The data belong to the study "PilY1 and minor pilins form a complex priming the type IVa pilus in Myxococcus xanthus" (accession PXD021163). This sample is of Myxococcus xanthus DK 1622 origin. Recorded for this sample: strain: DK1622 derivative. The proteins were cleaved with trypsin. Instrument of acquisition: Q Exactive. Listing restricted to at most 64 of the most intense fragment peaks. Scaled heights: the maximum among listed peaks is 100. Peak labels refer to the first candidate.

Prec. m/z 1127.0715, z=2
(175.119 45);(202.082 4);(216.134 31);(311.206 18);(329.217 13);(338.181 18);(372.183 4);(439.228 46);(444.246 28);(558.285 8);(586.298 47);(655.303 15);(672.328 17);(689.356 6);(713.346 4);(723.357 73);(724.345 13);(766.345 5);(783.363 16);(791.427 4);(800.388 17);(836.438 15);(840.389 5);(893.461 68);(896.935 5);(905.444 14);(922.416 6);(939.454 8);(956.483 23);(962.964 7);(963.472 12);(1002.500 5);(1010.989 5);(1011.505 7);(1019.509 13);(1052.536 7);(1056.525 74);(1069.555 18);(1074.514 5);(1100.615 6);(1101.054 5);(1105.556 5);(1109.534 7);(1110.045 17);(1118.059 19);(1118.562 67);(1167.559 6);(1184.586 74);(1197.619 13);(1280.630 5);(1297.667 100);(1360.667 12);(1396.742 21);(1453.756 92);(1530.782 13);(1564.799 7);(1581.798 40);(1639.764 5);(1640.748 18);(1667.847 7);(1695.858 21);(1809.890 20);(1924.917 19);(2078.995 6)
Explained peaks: 175.119 = y1, 338.181 = y2, 439.228 = y3, 586.298 = y4, 723.357 = y5, 836.438 = y6, 893.461 = y7, 1056.525 = y8, 1184.586 = y9, 1297.667 = y10, 1396.742 = y11, 1453.756 = y12, 1581.798 = y13, 1695.858 = y14, 1809.890 = y15, 905.444 = y15(2+), 1924.917 = y16, 962.964 = y16(2+), 1019.509 = y17(2+), 216.134 = b2, 329.217 = b3, 444.246 = b4, 558.285 = b5, 672.328 = b6, 800.388 = b7, 956.483 = b9, 1069.555 = b10, 1197.619 = b11, 1360.667 = b12, 1530.782 = b14, 1667.847 = b15, 2078.995 = b18, 1167.559 = y9-NH3, 1280.630 = y10-NH3, 1564.799 = y13-NH3, 896.935 = y15-NH3(2+), 1010.989 = y17-NH3(2+), 311.206 = b3-H2O, 655.303 = b6-NH3, 783.363 = b7-NH3, 840.389 = b8-NH3, 939.454 = b9-NH3, 1052.536 = b10-NH3, 1118.059 = parent-H2O(2+), 1118.562 = parent-NH3(2+), 963.472 = y16(2+) isotope
Peptide: SKLDNNQGVLQYGLHFTYR (near certain)
Mods: none
Molecular formula: C101H153N29O30
Calculated mass: 2252.1338 Da
Mass error: -2.4 ppm
Protein: TIGR04551 family protein (MXAN_5931, Q1CZV5)
Position in protein: 386-404
Organism: Myxococcus xanthus
Measured neutral mass: 2252.128 Da
Residues the ladder does not order: S1-K2